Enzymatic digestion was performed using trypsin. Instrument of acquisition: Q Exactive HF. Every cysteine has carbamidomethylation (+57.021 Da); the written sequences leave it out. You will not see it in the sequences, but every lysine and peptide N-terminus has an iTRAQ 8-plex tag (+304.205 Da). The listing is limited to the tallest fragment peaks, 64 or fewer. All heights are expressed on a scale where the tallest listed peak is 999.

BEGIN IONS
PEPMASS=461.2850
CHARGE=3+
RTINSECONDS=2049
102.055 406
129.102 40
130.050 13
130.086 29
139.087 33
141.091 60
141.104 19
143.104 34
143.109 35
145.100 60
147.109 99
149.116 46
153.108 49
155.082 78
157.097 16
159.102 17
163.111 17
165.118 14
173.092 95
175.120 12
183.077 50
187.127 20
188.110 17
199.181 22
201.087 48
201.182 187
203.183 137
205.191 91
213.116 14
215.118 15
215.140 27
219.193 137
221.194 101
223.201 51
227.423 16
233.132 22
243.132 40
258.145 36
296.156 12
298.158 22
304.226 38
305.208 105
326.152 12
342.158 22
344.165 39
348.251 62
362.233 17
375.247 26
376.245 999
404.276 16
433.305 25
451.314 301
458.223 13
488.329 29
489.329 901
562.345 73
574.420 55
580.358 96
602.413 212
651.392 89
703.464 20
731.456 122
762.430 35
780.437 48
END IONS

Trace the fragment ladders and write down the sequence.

From precursor m/z 461.2850 and charge 3+, the neutral mass comes to 1380.833 Da.

The y ladder begins at 19.018 (water plus a proton) and is read from the C-terminus:
y1 451.314: +432.296 = K(+304.21)
y2 580.358: +129.044 = E
y3 651.392: +71.034 = A
y4 780.437: +129.045 = E
Beyond the last y ion, up to the whole peptide (MH+): 601.40 = an unassigned stretch

Start at 1.007 (a proton) and follow the b series from the N-terminus:
b1 376.245: +375.238 = A with the terminal +304.21
b2 489.329: +113.084 = L/I
b3 602.413: +113.084 = L/I
b4 731.456: +129.043 = E
Step from the final b ion to the whole peptide (MH+ - H2O): 632.37 = an unassigned stretch

Peptide: ALIEAEK | calculated mass: 1380.844 Da. The ladders do not distinguish L from I.

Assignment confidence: secure, 98%
Peak annotations: 451.314: y1; 580.358: y2; 651.392: y3; 780.437: y4; 376.245: b1; 489.329: b2; 602.413: b3; 731.456: b4; 433.305: y1-H2O; 562.345: y2-H2O; 762.430: y4-H2O; 348.251: a1; 574.420: a3; 703.464: a4; 173.092: internal-EA-CO; 201.087: internal-EA; 243.132: internal-IE; 102.055: immonium E; 305.208: tag ion